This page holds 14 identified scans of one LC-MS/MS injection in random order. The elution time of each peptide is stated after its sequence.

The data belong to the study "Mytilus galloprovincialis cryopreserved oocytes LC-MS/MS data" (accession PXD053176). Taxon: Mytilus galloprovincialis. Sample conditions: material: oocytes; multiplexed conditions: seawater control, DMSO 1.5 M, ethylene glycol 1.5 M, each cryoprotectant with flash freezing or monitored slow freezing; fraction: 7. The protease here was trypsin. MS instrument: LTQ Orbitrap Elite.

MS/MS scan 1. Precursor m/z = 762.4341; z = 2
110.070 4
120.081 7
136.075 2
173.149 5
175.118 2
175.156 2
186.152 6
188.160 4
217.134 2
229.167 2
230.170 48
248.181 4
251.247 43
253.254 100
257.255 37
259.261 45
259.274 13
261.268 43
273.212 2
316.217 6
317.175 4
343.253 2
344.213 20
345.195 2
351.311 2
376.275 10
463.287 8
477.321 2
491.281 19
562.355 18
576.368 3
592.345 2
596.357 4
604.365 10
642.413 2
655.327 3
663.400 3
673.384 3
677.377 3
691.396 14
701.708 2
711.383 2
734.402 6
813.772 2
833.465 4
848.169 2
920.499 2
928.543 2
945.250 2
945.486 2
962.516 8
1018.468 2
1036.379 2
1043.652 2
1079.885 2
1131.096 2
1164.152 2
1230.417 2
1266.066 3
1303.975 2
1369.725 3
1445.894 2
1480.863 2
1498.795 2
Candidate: [+229.1629]-NFLSVGDWK[+229.1629] - 0.99
Assignments: 376.275 y1+ +K[+229.1629], 562.355 y2+ +W, 677.377 y3+ +D, 734.402 y4+ +G, 833.465 y5+ +V, 920.499 y6+ +S, 344.213 b1+ +[+229.1629]-N, 491.281 b2+ +F, 604.365 b3+ +L, 691.396 b4+ +S, 962.516 b7+ +VGD, 673.384 b4-H2O+, 945.486 b7-NH3+, 316.217 a1+, 463.287 a2+, 576.368 a3+, 663.400 a4+, 120.081 F immonium, 230.170 tag ion
RT: 146.6 min

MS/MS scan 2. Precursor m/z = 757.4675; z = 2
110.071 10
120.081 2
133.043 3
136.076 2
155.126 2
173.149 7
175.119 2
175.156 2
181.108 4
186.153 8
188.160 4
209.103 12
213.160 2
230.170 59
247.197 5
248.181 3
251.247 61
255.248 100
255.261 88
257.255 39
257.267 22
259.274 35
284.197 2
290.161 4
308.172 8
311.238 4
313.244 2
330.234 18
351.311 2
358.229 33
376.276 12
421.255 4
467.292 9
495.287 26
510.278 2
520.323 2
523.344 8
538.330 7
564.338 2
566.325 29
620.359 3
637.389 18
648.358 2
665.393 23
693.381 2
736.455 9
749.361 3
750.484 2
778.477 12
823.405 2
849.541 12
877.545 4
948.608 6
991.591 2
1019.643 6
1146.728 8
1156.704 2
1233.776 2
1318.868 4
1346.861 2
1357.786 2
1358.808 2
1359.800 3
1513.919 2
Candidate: [+229.1629]-QHAVLVNFK[+229.1629] - 0.99
Assignments: 376.276 y1+ +K[+229.1629], 523.344 y2+ +F, 637.389 y3+ +N, 736.455 y4+ +V, 849.541 y5+ +L, 948.608 y6+ +V, 1019.643 y7+ +A, 1156.704 y8+ +H, 358.229 b1+ +[+229.1629]-Q, 495.287 b2+ +H, 566.325 b3+ +A, 665.393 b4+ +V, 778.477 b5+ +L, 877.545 b6+ +V, 991.591 b7+ +N, 620.359 y3-NH3+, 330.234 a1+, 467.292 a2+, 538.330 a3+, 750.484 a5+, 1513.919 p+, 284.197 AVL internal, 308.172 HAV internal, 421.255 HAVL internal, 110.071 H immonium, 120.081 F immonium, 230.170 tag ion
RT: 90.4 min

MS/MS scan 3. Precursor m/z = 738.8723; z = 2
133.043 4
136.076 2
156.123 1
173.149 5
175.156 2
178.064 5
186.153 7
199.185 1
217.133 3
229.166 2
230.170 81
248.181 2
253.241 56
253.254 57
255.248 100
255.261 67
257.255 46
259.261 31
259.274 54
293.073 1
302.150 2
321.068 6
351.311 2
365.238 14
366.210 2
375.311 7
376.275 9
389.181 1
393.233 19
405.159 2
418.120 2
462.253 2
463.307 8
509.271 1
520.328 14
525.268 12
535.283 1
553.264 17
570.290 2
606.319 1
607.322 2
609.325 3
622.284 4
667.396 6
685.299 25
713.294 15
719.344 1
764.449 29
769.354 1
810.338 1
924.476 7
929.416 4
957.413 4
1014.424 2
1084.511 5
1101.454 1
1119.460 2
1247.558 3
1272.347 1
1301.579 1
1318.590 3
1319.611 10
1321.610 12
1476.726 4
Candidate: [+229.1629]-YC[+57.0215]C[+57.0215]PFGSK[+229.1629] - 0.99
Assignments: 376.275 y1+ +K[+229.1629], 463.307 y2+ +S, 520.328 y3+ +G, 667.396 y4+ +F, 764.449 y5+ +P, 924.476 y6+ +C[+57.0215], 1084.511 y7+ +C[+57.0215], 393.233 b1+ +[+229.1629]-Y, 553.264 b2+ +C[+57.0215], 713.294 b3+ +C[+57.0215], 957.413 b5+ +PF, 365.238 a1+, 525.268 a2+, 685.299 a3+, 929.416 a5+, 1476.726 p+, 302.150 PFG internal, 389.181 PFGS internal, 405.159 C[+57.0215]PF internal, 418.120 C[+57.0215]C[+57.0215]P internal, 133.043 C(cam) immonium, 136.076 Y immonium, 230.170 tag ion
RT: 97.8 min

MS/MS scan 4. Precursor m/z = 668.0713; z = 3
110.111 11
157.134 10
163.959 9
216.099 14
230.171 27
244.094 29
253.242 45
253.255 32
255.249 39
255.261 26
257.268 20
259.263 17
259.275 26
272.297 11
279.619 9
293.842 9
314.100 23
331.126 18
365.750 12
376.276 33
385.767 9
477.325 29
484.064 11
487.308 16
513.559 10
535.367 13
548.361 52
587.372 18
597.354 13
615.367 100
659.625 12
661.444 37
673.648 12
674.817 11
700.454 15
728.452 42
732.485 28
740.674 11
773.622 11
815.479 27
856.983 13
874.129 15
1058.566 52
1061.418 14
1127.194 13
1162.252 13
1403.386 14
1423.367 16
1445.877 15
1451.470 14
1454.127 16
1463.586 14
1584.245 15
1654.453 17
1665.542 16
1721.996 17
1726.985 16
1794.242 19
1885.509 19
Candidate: [+229.1629]-GLSQISQDVLALATK[+229.1629] - 0.99
Assignments: 376.276 y1+ +K[+229.1629], 477.325 y2+ +T, 548.361 y3+ +A, 661.444 y4+ +L, 732.485 y5+ +A, 487.308 b3+ +[+229.1629]-GLS, 615.367 b4+ +Q, 728.452 b5+ +I, 815.479 b6+ +S, 1058.566 b8+ +QD, 597.354 b4-H2O+, 587.372 a4+, 700.454 a5+, 331.126 SQD internal, 230.171 tag ion
RT: 183.0 min

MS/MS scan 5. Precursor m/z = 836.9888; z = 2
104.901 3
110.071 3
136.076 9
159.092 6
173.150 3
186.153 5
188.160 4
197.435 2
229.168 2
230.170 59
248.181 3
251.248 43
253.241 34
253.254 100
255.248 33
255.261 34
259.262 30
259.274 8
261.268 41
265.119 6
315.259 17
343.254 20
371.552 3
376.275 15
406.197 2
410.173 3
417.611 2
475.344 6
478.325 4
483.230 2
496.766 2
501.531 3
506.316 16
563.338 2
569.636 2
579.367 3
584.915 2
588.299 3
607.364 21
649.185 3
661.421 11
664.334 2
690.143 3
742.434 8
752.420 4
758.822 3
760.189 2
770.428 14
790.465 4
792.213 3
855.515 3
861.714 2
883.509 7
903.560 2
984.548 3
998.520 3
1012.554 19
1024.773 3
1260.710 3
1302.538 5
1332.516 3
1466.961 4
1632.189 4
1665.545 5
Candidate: [+229.1629]-LYTYLEWVK[+229.1629] - 0.99
Assignments: 376.275 y1+ +K[+229.1629], 475.344 y2+ +V, 661.421 y3+ +W, 790.465 y4+ +E, 343.254 b1+ +[+229.1629]-L, 506.316 b2+ +Y, 607.364 b3+ +T, 770.428 b4+ +Y, 883.509 b5+ +L, 1012.554 b6+ +E, 752.420 b4-H2O+, 315.259 a1+, 478.325 a2+, 579.367 a3+, 742.434 a4+, 855.515 a5+, 406.197 YLE internal, 136.076 Y immonium, 159.092 W immonium, 230.170 tag ion
RT: 172.3 min

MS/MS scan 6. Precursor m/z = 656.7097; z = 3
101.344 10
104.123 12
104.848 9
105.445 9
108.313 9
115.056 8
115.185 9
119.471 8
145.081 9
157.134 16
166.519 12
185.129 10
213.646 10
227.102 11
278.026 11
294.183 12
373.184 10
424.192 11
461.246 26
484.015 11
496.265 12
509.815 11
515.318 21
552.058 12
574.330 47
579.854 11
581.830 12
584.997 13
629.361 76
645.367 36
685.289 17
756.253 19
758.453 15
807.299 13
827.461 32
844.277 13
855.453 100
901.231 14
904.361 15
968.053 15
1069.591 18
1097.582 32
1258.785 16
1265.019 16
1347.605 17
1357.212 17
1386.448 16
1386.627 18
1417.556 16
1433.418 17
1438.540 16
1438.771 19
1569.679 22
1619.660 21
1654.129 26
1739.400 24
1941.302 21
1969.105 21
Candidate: [+229.1629]-WVGGPEIELIAIATGGR - 0.99
Assignments: 461.246 y5+, 574.330 y6+ +I, 645.367 y7+ +A, 758.453 y8+ +I, 515.318 b2+ +[+229.1629]-WV, 629.361 b4+ +GG, 855.453 b6+ +PE, 1097.582 b8+ +IE, 373.184 y4-NH3+, 827.461 a6+, 1069.591 a8+
RT: 196.5 min

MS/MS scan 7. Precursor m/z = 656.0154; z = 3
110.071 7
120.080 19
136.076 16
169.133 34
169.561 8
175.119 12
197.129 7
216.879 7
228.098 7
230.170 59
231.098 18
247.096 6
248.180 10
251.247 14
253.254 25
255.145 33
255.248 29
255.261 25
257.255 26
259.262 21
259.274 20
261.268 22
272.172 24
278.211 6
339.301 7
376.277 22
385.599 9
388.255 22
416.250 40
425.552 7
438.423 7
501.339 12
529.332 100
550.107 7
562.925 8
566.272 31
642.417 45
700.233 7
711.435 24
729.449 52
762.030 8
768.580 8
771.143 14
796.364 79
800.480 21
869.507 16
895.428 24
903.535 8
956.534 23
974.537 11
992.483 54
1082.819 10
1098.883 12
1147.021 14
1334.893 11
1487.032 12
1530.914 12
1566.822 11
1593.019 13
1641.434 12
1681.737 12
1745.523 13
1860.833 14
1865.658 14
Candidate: [+229.1629]-WIISASSPVTEYMPR - 0.99
Assignments: 175.119 y1+ +R, 272.172 y2+ +P, 566.272 y4+ +YM, 796.364 y6+ +TE, 895.428 y7+ +V, 992.483 y8+ +P, 416.250 b1+ +[+229.1629]-W, 529.332 b2+ +I, 642.417 b3+ +I, 729.449 b4+ +S, 800.480 b5+ +A, 974.537 b7+ +SS, 255.145 y2-NH3+, 711.435 b4-H2O+, 869.507 b6-H2O+, 956.534 b7-H2O+, 388.255 a1+, 501.339 a2+, 169.133 PV-CO internal, 197.129 PV internal, 231.098 TE internal, 136.076 Y immonium, 230.170 tag ion
RT: 162.1 min

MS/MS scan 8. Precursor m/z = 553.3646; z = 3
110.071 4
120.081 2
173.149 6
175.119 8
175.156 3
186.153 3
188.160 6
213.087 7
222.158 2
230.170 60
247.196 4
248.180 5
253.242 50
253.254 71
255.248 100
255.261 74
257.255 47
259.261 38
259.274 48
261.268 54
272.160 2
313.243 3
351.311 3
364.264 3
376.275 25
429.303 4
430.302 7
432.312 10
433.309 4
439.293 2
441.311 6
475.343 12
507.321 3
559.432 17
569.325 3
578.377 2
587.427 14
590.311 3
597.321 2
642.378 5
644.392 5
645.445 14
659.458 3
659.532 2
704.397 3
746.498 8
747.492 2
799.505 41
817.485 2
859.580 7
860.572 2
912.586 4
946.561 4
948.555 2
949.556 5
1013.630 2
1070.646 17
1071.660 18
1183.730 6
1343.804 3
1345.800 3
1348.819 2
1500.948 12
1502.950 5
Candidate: [+229.1629]-K[+229.1629]PDITGLVK[+229.1629] - 0.99
Assignments: 376.275 y1+ +K[+229.1629], 475.343 y2+ +V, 645.445 y4+ +GL, 746.498 y5+ +T, 859.580 y6+ +I, 430.302 y6++, 1071.660 y8+ +PD, 587.427 b1+ +[+229.1629]-K[+229.1629], 799.505 b3+ +PD, 912.586 b4+ +I, 1013.630 b5+ +T, 507.321 b5++, 1070.646 b6+ +G, 1183.730 b7+ +L, 559.432 a1+, 272.160 ITG internal, 597.321 PDITGL internal, 230.170 tag ion
RT: 107.9 min

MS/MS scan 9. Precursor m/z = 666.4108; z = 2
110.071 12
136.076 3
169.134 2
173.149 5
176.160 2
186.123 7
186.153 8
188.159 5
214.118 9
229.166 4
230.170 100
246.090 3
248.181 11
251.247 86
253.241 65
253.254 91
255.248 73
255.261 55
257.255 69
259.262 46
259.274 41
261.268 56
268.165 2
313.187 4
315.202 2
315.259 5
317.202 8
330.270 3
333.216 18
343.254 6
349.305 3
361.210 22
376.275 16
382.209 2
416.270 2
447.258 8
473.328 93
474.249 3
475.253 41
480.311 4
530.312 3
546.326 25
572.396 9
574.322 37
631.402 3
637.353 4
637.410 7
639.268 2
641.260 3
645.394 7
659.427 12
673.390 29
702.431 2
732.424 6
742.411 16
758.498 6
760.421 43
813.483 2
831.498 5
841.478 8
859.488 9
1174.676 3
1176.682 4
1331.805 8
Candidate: [+229.1629]-MNVVSVPK[+229.1629] - 0.99
Assignments: 376.275 y1+ +K[+229.1629], 473.328 y2+ +P, 572.396 y3+ +V, 659.427 y4+ +S, 758.498 y5+ +V, 361.210 b1+ +[+229.1629]-M, 475.253 b2+ +N, 574.322 b3+ +V, 673.390 b4+ +V, 760.421 b5+ +S, 859.488 b6+ +V, 742.411 b5-H2O+, 841.478 b6-H2O+, 333.216 a1+, 447.258 a2+, 546.326 a3+, 645.394 a4+, 732.424 a5+, 831.498 a6+, 1331.805 p+, 313.187 NVV internal, 230.170 tag ion
RT: 103.4 min

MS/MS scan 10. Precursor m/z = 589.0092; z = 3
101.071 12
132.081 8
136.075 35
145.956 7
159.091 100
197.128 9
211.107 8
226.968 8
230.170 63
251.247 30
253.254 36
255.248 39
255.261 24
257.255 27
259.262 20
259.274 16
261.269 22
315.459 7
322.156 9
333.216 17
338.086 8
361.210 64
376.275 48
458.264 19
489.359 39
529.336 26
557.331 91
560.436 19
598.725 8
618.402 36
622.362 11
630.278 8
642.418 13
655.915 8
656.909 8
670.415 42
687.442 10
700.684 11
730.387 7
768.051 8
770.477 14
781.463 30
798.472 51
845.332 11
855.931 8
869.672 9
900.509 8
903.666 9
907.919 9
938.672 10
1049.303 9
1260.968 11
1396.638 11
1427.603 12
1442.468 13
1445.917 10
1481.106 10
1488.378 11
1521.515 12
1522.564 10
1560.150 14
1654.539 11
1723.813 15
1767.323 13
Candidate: [+229.1629]-MPVLQWYEIK[+229.1629] - 0.99
Assignments: 376.275 y1+ +K[+229.1629], 489.359 y2+ +I, 618.402 y3+ +E, 781.463 y4+ +Y, 361.210 b1+ +[+229.1629]-M, 458.264 b2+ +P, 557.331 b3+ +V, 670.415 b4+ +L, 798.472 b5+ +Q, 333.216 a1+, 529.336 a3+, 642.418 a4+, 770.477 a5+, 197.128 PV internal, 101.071 Q immonium, 136.075 Y immonium, 159.091 W immonium, 230.170 tag ion
RT: 166.7 min

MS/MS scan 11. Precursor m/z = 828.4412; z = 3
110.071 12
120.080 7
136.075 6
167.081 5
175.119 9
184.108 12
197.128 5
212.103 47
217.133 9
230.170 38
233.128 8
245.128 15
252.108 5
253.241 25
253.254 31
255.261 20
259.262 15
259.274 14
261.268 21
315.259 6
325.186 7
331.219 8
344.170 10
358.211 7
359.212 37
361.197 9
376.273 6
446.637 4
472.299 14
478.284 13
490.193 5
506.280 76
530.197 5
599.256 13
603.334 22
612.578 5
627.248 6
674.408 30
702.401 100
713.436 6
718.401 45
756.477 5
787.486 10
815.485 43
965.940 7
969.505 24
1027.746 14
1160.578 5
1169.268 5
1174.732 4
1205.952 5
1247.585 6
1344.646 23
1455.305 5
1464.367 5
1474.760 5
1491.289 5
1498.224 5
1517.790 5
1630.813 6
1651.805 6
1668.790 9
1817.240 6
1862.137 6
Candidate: [+229.1629]-EFPVIPNLPYDNHPFIWR - 0.99
Assignments: 175.119 y1+ +R, 361.197 y2+ +W, 718.401 y5+ +PFI, 969.505 y7+ +NH, 1247.585 y9+ +YD, 1344.646 y10+ +P, 359.212 b1+ +[+229.1629]-E, 506.280 b2+ +F, 603.334 b3+ +P, 702.401 b4+ +V, 815.485 b5+ +I, 344.170 y2-NH3+, 1651.805 y13-NH3+, 331.219 a1+, 478.284 a2+, 674.408 a4+, 787.486 a5+, 184.108 PN-CO internal, 197.128 PV internal, 212.103 PN internal, 217.133 FP-CO internal, 245.128 FP internal, 252.108 NH internal, 325.186 IPN internal, 358.211 PFI internal, 490.193 PYDN internal, 530.197 YDNH internal, 627.248 PYDNH internal, 110.071 H immonium, 120.080 F immonium, 136.075 Y immonium, 230.170 tag ion
RT: 172.4 min

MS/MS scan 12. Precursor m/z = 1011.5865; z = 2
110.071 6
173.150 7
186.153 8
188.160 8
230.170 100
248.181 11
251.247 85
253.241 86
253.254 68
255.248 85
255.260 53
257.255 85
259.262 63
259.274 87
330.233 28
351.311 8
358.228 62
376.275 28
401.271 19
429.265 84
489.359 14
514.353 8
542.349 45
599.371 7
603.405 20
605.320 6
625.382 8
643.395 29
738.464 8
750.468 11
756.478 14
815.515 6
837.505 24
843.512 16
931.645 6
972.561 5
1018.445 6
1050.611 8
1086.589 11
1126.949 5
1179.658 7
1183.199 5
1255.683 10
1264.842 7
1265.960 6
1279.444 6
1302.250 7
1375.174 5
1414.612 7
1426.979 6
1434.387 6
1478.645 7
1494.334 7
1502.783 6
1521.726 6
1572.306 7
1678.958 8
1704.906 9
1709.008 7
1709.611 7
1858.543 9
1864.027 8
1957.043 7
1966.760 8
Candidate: [+229.1629]-QAITLSEGGVSFNLK[+229.1629] - 0.99
Assignments: 376.275 y1+ +K[+229.1629], 489.359 y2+ +L, 603.405 y3+ +N, 750.468 y4+ +F, 837.505 y5+ +S, 1050.611 y8+ +GGV, 1179.658 y9+ +E, 358.228 b1+ +[+229.1629]-Q, 429.265 b2+ +A, 542.349 b3+ +I, 643.395 b4+ +T, 756.478 b5+ +L, 843.512 b6+ +S, 972.561 b7+ +E, 1086.589 b9+ +GG, 625.382 b4-H2O+, 738.464 b5-H2O+, 1255.683 b11-NH3+, 330.233 a1+, 401.271 a2+, 514.353 a3+, 815.515 a6+, 230.170 tag ion
RT: 144.9 min

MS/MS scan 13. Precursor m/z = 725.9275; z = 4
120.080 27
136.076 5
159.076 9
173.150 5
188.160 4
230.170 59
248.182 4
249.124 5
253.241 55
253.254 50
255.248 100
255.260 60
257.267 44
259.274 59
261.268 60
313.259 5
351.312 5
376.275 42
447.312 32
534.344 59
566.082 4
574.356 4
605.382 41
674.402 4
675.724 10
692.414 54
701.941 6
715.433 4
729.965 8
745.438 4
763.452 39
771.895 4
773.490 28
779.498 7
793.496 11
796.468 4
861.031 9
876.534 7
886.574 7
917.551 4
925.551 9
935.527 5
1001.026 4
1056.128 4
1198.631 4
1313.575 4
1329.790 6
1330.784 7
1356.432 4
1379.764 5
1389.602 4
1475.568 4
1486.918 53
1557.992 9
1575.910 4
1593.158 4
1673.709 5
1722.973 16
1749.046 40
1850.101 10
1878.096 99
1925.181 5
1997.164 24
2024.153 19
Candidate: [+229.1629]-AK[+229.1629]DINK[+229.1629]EVYEFLASASAK[+229.1629] - 0.99
Assignments: 376.275 y1+ +K[+229.1629], 447.312 y2+ +A, 534.344 y3+ +S, 605.382 y4+ +A, 692.414 y5+ +S, 763.452 y6+ +A, 876.534 y7+ +L, 773.490 b3+ +[+229.1629]-AK[+229.1629]D, 886.574 b4+ +I, 1486.918 b7+ +NK[+229.1629]E, 793.496 b8++ +V, 1749.046 b9+ +Y, 1878.096 b10+ +E, 675.724 b11+++ +F, 674.402 y5-H2O+, 745.438 y6-H2O+, 1850.101 a10+, 159.076 AS internal, 120.080 F immonium, 136.076 Y immonium, 230.170 tag ion
RT: 154.2 min

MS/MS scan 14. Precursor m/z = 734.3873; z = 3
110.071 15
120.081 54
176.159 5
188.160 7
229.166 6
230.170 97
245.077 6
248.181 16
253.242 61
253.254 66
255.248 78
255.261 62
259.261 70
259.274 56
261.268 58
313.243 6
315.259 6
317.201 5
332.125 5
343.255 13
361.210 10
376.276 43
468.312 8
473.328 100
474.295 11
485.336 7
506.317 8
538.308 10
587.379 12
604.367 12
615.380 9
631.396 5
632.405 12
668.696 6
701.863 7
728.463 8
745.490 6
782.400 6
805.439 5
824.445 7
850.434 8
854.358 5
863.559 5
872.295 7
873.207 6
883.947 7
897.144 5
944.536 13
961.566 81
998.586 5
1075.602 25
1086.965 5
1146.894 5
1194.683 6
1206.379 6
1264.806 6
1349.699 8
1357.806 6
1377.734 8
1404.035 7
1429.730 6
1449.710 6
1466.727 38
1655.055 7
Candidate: [+229.1629]-RVFITDNFEDMMPK[+229.1629] - 0.99
Assignments: 376.276 y1+ +K[+229.1629], 473.328 y2+ +P, 604.367 y3+ +M, 850.434 y5+ +DM, 485.336 b2+ +[+229.1629]-RV, 632.405 b3+ +F, 745.490 b4+ +I, 961.566 b6+ +TD, 1075.602 b7+ +N, 538.308 b7++, 1466.727 b10+ +FED, 468.312 b2-NH3+, 615.380 b3-NH3+, 728.463 b4-NH3+, 944.536 b6-NH3+, 1449.710 b10-NH3+, 120.081 F immonium, 230.170 tag ion
RT: 142.1 min